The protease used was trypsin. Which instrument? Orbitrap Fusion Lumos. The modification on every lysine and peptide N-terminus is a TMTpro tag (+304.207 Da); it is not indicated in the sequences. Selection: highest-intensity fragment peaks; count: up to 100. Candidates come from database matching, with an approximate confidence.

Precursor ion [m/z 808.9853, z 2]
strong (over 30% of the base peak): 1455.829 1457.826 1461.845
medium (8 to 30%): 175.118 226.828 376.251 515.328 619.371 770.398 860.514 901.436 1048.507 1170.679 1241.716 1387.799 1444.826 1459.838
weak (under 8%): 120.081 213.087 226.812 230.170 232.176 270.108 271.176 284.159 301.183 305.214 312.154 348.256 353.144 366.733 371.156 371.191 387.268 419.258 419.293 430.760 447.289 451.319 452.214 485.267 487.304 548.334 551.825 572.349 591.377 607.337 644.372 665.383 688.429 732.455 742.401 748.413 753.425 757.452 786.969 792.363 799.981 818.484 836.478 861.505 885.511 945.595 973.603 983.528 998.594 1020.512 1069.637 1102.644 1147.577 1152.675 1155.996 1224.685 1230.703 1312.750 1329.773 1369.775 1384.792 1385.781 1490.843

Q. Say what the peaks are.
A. y1 +R at 175.118, y3 +VL at 387.268, y4 +Q at 515.328, y5 +E at 644.372, y6 +L at 757.452, y7 +Q at 885.511, y8 +L at 998.594, y9 +A at 1069.637, y10 +T at 1170.679, y11 +A at 1241.716, b1 +A at 376.251, b2 +A at 447.289, b3 +T at 548.334, b4 +A at 619.371, b5 +L at 732.455, b6 +Q at 860.514, b7 +L at 973.603, b8 +E at 1102.644, b9 +Q at 1230.703, b10 +V at 1329.773, y2-NH3 at 271.176, y10-H2O at 1152.675, y11-NH3 at 1224.685, b10-NH3 at 1312.750, a1 at 348.256, a2 at 419.293, a4 at 591.377, parent-H2O++ at 799.981, int(QLE) at 371.191, cleaved tag at 305.214

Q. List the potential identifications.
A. AATALQLEQVLR [high]

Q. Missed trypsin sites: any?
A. None present.

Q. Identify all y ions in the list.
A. y1, y3, y4, y5, y6, y7, y8, y9, y10 and y11.

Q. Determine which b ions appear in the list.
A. b1, b2, b3, b4, b5, b6, b7, b8, b9 and b10.

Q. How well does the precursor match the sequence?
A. The m/z should be 808.9864 in theory, so the error is -1.3 ppm.